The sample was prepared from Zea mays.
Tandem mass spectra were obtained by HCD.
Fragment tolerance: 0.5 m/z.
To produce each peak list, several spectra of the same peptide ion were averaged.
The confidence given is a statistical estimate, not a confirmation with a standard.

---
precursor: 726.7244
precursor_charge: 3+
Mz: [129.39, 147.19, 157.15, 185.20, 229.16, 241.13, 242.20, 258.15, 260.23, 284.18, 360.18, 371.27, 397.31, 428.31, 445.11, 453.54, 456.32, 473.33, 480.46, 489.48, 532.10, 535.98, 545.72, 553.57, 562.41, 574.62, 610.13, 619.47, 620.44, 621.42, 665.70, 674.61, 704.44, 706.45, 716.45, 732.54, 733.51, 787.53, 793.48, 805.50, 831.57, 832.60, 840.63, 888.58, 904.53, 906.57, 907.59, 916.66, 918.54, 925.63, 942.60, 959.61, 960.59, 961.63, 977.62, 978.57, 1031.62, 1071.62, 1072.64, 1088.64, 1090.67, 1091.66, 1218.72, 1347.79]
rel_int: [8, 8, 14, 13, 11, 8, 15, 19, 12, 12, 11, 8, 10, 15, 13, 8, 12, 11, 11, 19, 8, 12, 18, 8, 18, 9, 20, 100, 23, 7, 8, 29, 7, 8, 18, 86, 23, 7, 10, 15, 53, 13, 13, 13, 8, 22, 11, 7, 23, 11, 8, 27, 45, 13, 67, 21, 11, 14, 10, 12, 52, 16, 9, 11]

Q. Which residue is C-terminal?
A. Lysine (K)

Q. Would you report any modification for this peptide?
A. No, none to report.

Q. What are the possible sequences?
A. ALGPEHTVTALQEVLGGNMLK
Confidence: 99%
Other possibilities: none

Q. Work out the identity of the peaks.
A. y1 (147.19), a2 (157.15), b2 (185.20), b3 (242.20), y2 (260.23), b10-H2O++ (480.46), b10++ (489.48), y10-H2O++ (535.98), y5 (562.41), b12++ (610.13), y6 (619.47), y6 iso1 (620.44), y19+++ or b13-H2O++ (665.70), b13++ (674.61), b7 (706.45), y7 (732.54), y7 iso1 (733.51), b8 (805.50), y8 (831.57), y8 iso1 (832.60), b9-H2O (888.58), b9 (906.57), b9 iso1 (907.59), y9-H2O (942.60), b10-H2O (959.61), y9 (960.59), y9 iso1 (961.63), b10 (977.62), b10 iso1 (978.57), y10-NH3 (1071.62), y10-NH3 iso1 (1072.64), y10 (1088.64), b11 (1090.67), b11 iso1 (1091.66), b12 (1218.72), b13 (1347.79)

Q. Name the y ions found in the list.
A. y1, y2, y5, y6, y7, y8, y9 and y10.

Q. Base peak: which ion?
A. The peak at m/z 619.47 belongs to y6, i.e. the last 6 residues (GGNMLK), charge 1+.

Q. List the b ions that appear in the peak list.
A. b2, b3, b7, b8, b9, b10, b11, b12 and b13.

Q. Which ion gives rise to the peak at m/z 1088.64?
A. The peak at m/z 1088.64 comes from y10, that is, the last 10 residues (QEVLGGNMLK), charge 1+.